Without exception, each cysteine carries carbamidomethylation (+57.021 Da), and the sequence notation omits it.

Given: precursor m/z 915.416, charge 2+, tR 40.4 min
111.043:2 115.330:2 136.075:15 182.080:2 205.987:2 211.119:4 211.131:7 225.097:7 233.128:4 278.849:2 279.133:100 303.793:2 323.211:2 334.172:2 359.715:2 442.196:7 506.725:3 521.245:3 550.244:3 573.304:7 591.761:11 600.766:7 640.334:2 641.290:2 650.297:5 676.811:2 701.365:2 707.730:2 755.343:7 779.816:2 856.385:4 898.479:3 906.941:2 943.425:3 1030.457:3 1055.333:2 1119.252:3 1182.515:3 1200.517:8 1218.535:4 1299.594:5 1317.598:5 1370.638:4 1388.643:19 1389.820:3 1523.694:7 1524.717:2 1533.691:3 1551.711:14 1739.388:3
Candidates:
1. SHPAQAYTSSSTVAYPY (confidence 0.99)
Formula: C82H116N20O28 | Theoretical neutral mass: 1828.8268 Da | Explained intensity: 72% | Bond coverage: 11 of 16 | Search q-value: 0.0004 | Source protein: Zinc finger RNA-binding protein-like (LOC116290562, A0A6P8HAJ9) | Specificity: one end was not made by the enzyme | Order taken from the database: S1-H2, P3-Q5, A6-Y7, S11-T12
Annotated peaks: immonium Y 136.075, y1 182.080, b2 225.097, y2 279.133, y3 442.196, b10-H2O++ 506.725, b5 521.245, b11-H2O++ 550.244, b12-H2O++ 600.766, b13-H2O++ 650.297, b7 755.343, b8 856.385, b9 943.425, b10 1030.457, b12-H2O 1200.517, b12 1218.535, b13-H2O 1299.594, b13 1317.598, b14-H2O 1370.638, b14 1388.643, b15-H2O 1533.691, b15 1551.711

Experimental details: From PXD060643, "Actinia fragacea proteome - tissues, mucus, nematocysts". Sample organism: Actinia fragacea. Sample details: material: nematocysts; extract: SDT buffer protein extract, trypsin digest. Cleaved with trypsin. Data were collected on Q Exactive HF.